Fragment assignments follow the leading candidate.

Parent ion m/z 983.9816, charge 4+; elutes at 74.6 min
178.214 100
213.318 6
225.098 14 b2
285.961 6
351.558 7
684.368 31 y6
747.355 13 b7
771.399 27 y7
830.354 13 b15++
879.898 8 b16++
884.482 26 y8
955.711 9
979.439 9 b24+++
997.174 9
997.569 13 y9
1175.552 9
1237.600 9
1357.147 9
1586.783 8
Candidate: SHNASLHPTPEQC(cam)EAVSK(gg)FIGEC(cam)K(gg)ILSPPDISR [35%]

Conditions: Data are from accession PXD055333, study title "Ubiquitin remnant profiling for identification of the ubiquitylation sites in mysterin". Taxon: Homo sapiens. Conditions of this sample: strain: HEK293T; material: cells; genotype: mysterin RING finger and RZ finger mutant (H4014N/H4509A) overexpression; extract: K-ε-GG ubiquitin remnant peptide enrichment. Protease used: trypsin. Acquired on Orbitrap Fusion Lumos with HCD.